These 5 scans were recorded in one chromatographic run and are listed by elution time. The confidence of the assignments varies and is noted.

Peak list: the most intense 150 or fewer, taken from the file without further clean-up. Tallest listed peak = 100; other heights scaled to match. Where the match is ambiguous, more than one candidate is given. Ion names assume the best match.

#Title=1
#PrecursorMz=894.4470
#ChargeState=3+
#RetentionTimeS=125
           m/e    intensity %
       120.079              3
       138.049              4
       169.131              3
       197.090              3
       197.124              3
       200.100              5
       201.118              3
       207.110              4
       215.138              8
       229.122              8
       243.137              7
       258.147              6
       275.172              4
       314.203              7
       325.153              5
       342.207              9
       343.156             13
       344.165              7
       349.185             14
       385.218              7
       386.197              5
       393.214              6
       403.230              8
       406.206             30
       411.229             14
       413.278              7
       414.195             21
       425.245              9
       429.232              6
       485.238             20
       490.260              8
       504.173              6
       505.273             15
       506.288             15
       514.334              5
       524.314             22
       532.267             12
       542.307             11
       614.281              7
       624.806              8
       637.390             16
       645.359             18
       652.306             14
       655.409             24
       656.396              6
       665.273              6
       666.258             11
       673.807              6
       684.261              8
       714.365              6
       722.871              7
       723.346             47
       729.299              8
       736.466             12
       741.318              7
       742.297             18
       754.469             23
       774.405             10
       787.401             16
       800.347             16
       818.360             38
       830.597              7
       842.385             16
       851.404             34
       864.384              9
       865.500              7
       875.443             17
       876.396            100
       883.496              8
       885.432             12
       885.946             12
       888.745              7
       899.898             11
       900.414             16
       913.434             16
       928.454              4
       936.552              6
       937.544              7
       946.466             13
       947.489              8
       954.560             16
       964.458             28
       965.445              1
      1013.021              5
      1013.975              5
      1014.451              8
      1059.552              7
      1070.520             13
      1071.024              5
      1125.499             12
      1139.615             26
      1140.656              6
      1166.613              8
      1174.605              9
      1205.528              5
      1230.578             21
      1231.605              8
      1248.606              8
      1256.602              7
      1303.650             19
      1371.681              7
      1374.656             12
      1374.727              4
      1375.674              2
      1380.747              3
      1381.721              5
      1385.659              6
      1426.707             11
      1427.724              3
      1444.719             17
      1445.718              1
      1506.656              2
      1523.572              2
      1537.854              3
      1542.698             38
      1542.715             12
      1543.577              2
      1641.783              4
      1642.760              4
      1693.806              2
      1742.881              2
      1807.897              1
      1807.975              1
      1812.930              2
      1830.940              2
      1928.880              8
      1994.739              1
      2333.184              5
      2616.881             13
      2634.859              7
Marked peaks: 215.138 -> a2, 243.137 -> b2, 314.203 -> a3, 342.207 -> b3, 349.185 -> y3, 406.206 -> y4, 411.229 -> b4-H2O, 413.278 -> internal-LVSI, 429.232 -> b4, 505.273 -> y5, 524.314 -> b5-H2O, 624.806 -> y12-H3PO4^2, 637.390 -> b6-H2O, 652.306 -> y6, 655.409 -> b6, 665.273 -> y12-NH3^2, 722.871 -> y14-H3PO4^2, 723.346 -> y7, 736.466 -> b7-H2O, 754.469 -> b7, 787.401 -> y8-CH4SO, 851.404 -> y8, 864.384 -> y16^2, 865.500 -> b8-H2O, 883.496 -> b8, 899.898 -> y17^2, 936.552 -> b9-H2O, 946.466 -> y9-H2O, 954.560 -> b9, 1013.975 -> y19^2, 1070.520 -> y20^2, 1071.024 -> y20^2+i, 1139.615 -> b11, 1248.606 -> y12-H3PO4, 1444.719 -> y14-H3PO4, 1445.718 -> y14-H3PO4+i, 1542.698 -> y14, 1812.930 -> b17-H2O, 1830.940 -> b17, 2333.184 -> b22
Best match: ELVSILVEAGQPVSS[Phospho]QLQAM[Oxidation]VGSSR (confidence 70%); else ELVSILVEAGQPVS[Phospho]SQLQAM[Oxidation]VGSSR (confidence 25%)
Same sequence; the site is what is uncertain.

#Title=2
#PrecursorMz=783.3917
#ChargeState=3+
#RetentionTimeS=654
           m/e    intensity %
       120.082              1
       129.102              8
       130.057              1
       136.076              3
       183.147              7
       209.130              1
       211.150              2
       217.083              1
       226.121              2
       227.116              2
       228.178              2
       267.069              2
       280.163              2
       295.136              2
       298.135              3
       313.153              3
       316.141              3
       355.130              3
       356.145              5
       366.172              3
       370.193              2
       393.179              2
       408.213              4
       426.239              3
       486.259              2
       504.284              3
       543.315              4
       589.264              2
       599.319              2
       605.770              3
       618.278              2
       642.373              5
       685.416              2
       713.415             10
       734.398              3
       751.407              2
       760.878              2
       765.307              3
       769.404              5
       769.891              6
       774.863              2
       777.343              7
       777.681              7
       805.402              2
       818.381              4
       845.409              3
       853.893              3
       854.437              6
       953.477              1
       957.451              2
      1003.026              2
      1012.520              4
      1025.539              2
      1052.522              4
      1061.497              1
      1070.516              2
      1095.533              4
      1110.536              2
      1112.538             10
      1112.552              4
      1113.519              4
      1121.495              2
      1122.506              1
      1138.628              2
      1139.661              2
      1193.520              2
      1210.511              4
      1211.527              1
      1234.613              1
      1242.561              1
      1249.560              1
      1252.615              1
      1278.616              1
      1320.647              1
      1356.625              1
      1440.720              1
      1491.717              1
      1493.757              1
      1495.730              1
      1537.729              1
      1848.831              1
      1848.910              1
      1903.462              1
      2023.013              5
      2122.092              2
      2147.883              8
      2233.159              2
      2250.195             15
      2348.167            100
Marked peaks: 356.145 -> internal-PEE, 426.239 -> b4-H2O, 504.284 -> b10-H2O^2, 543.315 -> b5, 605.770 -> y11^2, 642.373 -> b6, 713.415 -> b7, 769.404 -> y15-H3PO4^2, 818.381 -> y15^2, 853.893 -> y16^2, 854.437 -> y17-H3PO4^2, 1025.539 -> b10, 1110.536 -> y21^2, 1112.538 -> y11-H3PO4, 1138.628 -> b11, 1210.511 -> y11, 1440.720 -> y14-H3PO4, 1493.757 -> b14, 2023.013 -> y20-H3PO4, 2122.092 -> y21-H3PO4
Best match: KVSEVVAPQSIPEEVSS[Phospho]GRGGR (confidence 45%); else KVSEVVAPQSIPEEVS[Phospho]SGRGGR (confidence 45%)
Same sequence; the site is what is uncertain.

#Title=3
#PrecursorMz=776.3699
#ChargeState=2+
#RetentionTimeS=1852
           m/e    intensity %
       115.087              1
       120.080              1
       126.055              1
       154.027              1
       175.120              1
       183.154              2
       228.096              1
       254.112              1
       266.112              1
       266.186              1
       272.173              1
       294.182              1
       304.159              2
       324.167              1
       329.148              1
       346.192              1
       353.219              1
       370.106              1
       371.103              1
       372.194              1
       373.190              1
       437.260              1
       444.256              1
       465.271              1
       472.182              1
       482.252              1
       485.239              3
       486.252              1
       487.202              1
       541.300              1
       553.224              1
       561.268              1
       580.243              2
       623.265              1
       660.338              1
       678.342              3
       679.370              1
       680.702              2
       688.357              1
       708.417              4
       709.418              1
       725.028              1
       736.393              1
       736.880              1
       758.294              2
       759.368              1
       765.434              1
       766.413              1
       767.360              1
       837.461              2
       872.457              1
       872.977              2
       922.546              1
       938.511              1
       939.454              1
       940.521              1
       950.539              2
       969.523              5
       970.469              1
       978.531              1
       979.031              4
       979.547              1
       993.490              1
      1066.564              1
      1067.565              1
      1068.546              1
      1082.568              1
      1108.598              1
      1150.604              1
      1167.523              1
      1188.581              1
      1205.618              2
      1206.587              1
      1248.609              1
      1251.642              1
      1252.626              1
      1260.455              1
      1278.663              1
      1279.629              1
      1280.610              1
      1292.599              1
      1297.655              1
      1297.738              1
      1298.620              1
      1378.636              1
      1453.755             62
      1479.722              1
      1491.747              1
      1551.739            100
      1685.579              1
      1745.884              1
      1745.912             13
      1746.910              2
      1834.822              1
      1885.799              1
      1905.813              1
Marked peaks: 175.120 -> y1, 304.159 -> y2, 329.148 -> b4, 373.190 -> y3-H3PO4, 485.239 -> b5, 541.300 -> b11^2, 688.357 -> y6-H3PO4, 759.368 -> y7-H3PO4, 766.413 -> b8, 767.360 -> prec-H2O^2, 837.461 -> b9, 872.457 -> y8-H3PO4, 922.546 -> a10, 950.539 -> b10, 969.523 -> y9-H3PO4, 1150.604 -> b12-H3PO4, 1206.587 -> y10-NH3, 1279.629 -> b13-H3PO4, 1292.599 -> y11-H2O, 1551.739 -> prec
Best match: SGPSRPLAAIMS[Phospho]ER (confidence 90%)

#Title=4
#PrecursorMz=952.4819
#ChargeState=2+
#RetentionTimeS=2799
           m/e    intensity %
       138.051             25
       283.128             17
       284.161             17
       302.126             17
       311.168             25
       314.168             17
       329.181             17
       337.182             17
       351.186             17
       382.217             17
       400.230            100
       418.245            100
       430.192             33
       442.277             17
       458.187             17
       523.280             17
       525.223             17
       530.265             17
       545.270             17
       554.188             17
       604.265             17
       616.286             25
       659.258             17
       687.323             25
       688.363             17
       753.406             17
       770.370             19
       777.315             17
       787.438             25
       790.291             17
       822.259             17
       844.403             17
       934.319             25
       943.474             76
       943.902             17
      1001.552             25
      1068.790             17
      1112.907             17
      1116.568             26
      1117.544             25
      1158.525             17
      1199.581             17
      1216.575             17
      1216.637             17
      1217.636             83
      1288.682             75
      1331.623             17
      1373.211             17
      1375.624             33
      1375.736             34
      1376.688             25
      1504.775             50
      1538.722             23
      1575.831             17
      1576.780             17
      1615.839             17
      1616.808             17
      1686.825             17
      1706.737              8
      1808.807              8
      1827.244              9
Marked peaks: 311.168 -> b4-H2O, 329.181 -> b4, 616.286 -> b7, 687.323 -> b8, 688.363 -> y7, 770.370 -> b9-H2O, 787.438 -> y8, 943.474 -> prec-H2O^2, 1001.552 -> y10, 1116.568 -> y11, 1117.544 -> b12, 1217.636 -> y12, 1288.682 -> y13, 1331.623 -> b14, 1504.775 -> y15, 1686.825 -> b18
Best match: VGATAESATDTIVDNAVAAK (confidence 99%)

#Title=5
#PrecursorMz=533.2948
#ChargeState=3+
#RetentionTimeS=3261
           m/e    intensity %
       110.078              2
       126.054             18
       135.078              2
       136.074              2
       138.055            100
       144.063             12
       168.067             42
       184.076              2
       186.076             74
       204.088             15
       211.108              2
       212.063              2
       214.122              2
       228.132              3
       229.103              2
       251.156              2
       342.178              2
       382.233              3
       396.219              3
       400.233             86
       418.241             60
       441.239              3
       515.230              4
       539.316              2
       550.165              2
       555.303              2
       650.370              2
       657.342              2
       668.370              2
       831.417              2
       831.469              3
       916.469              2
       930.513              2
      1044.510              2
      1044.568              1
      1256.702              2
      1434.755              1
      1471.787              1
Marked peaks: 136.074 -> imm(Y), 211.108 -> b2-NH3, 228.132 -> b2, 342.178 -> b3, 441.239 -> b4, 650.370 -> b6-H2O, 668.370 -> b6, 930.513 -> b8, 1256.702 -> y11, 1434.755 -> b13-NH3
Best match: LNNVLNVYEAHLAK (confidence 90%)

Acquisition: The study looks for phosphoproteins that act downstream of SnRK2 protein kinases in abscisic acid (ABA) signalling in the moss Physcomitrella patens. Phosphoproteomes of a SnRK2 quadruple knockout mutant were measured by label-free LC-MS/MS, presumably alongside wild type. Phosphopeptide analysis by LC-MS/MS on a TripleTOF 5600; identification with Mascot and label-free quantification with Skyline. Sample details: organism: Physcomitrella patens. Digestion of the proteins employed trypsin. The spectra were recorded on TripleTOF 5600.